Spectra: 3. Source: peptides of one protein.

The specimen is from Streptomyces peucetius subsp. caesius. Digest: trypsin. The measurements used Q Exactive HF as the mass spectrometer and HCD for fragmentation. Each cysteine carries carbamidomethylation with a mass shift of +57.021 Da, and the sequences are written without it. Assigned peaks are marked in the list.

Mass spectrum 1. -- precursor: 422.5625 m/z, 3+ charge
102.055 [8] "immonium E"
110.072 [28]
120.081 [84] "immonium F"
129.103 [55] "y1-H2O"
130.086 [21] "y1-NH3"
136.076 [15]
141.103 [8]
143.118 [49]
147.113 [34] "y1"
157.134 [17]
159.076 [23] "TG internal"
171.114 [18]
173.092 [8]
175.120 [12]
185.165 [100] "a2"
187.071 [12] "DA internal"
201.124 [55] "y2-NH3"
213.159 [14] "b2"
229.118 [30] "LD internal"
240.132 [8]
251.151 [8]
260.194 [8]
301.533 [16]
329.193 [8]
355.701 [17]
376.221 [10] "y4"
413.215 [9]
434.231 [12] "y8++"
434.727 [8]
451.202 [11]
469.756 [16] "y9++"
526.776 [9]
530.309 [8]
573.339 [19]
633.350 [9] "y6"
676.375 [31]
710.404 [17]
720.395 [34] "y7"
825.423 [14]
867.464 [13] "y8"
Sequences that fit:
1. VLDAFSEKTGAK, probability 99%

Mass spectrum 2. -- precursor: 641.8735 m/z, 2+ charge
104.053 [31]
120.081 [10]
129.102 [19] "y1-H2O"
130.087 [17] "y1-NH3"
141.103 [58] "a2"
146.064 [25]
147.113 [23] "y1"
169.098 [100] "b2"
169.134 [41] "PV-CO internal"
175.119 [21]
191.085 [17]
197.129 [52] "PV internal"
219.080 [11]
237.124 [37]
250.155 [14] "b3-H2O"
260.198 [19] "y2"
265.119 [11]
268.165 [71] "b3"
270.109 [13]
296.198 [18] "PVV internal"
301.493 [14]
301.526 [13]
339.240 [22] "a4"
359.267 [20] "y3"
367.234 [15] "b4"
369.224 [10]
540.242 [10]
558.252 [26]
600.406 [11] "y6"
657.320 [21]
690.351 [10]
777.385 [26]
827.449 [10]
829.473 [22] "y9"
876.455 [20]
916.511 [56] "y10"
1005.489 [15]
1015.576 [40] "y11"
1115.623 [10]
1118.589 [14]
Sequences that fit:
1. APVVSGGDAAVVLK, probability 99%

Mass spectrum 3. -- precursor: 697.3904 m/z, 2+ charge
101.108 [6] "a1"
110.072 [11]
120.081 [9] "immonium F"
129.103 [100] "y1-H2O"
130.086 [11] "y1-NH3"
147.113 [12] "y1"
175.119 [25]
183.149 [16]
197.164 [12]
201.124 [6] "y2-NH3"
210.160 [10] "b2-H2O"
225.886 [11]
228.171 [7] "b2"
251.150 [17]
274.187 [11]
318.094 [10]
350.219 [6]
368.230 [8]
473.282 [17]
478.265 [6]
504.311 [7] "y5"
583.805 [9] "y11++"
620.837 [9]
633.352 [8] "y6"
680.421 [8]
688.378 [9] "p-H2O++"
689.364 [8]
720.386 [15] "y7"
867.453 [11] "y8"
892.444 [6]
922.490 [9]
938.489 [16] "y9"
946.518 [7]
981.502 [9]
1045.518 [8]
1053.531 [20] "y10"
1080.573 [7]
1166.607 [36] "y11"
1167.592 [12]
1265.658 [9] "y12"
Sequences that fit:
1. KVLDAFSEKTGAK, probability 99%

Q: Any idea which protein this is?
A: ABC transporter substrate-binding protein (OGH68_29310, A0ABY6IDS2).

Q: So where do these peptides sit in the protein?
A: KVLDAFSEKTGAK (62-74), VLDAFSEKTGAK (63-74), APVVSGGDAAVVLK (319-332).

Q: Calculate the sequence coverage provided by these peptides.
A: Coverage: 27 of 444 residues, 6%.